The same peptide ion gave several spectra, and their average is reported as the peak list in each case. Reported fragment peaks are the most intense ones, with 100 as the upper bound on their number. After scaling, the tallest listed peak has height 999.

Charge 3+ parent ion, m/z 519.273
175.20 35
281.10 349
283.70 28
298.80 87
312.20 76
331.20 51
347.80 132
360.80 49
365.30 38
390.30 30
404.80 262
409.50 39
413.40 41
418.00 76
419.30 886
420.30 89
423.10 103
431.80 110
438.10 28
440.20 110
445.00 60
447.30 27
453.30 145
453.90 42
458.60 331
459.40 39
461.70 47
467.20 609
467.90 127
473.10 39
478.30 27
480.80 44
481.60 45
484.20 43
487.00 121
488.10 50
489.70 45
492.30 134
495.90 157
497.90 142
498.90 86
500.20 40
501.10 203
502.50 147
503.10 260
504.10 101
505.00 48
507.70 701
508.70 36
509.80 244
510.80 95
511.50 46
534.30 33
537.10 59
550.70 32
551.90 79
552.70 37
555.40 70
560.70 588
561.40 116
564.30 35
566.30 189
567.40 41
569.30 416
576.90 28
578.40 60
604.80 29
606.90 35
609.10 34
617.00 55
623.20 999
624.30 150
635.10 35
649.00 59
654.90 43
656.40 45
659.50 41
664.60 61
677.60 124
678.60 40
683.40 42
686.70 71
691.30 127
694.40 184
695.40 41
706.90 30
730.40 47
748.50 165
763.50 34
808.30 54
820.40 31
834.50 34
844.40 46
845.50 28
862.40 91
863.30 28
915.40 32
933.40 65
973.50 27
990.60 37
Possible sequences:
  EIHVVVANAGM[Oxidation]PFR 99%
Molecular formula: C69H110N20O19S
Cleavages seen: 8 of 13
Organism: Schizosaccharomyces pombe
Order not fixed by the main ion series: E1-V5, P12-F13
Assignments:
mz,ion
175.20,y1
347.80,y6^2
404.80,y7^2
419.30,y3
420.30,y3 isotope
431.80,b8^2
440.20,y8^2
458.60,b9-H2O^2
467.20,b9^2
487.00,b10-H2O^2
495.90,b10^2
566.30,y4
567.40,y4 isotope
569.30,b11^2
578.40,b5
623.20,y5
624.30,y5 isotope
677.60,b6
678.60,b6 isotope
691.30,b13^2
694.40,y6
695.40,y6 isotope
748.50,b7
862.40,y8-NH3 or b8
990.60,b10

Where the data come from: Sample organism: Schizosaccharomyces pombe. Fragmentation method: CID. The fragment scans are low resolution (about ±0.5 m/z).